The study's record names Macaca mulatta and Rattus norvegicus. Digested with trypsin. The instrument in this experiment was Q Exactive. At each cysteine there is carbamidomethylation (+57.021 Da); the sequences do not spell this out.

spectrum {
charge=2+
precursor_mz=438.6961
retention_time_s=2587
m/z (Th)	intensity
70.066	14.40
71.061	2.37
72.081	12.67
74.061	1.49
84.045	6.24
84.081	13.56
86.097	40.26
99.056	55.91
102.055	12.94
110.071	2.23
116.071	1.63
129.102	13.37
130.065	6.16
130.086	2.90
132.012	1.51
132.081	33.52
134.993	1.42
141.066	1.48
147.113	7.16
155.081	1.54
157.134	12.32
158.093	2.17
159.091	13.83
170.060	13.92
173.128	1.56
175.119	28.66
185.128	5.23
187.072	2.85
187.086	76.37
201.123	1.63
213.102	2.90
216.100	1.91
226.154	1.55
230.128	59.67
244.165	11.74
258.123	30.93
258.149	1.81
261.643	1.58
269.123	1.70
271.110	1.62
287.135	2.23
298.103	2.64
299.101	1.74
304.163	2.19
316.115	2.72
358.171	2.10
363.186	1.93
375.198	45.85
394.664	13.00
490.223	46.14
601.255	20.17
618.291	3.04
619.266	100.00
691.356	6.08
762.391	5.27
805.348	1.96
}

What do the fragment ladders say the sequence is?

Precursor m/z 438.6961, charge 2+, neutral mass 875.378 Da.

y-ion ladder, read starting at the C-terminus, from H2O plus a proton (19.018):
y1 175.119: +156.101 = R
y2 304.163: +129.044 = E
y3 375.198: +71.035 = A
y4 490.223: +115.025 = D
y5 619.266: +129.043 = E
y6 805.348: +186.082 = W
From the end of the y ladder to the whole peptide (MH+): 71.04 = A

It matches AWEDAER, which is 875.377 Da by calculation.

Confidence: 0.99
Interpreted peaks: 84.045 is imm. E-H2O | 102.055 is imm. E | 158.093 is y1-NH3 | 159.091 is imm. W | 175.119 is y1 | 187.072 is internal DA | 230.128 is a2 | 258.123 is b2 | 287.135 is y2-NH3 | 298.103 is internal EDA-H2O | 304.163 is y2 | 316.115 is internal EDA | 358.171 is y3-NH3 | 375.198 is y3 | 394.664 is y6-NH3++ | 490.223 is y4 | 601.255 is y5-H2O | 619.266 is y5 | 805.348 is y6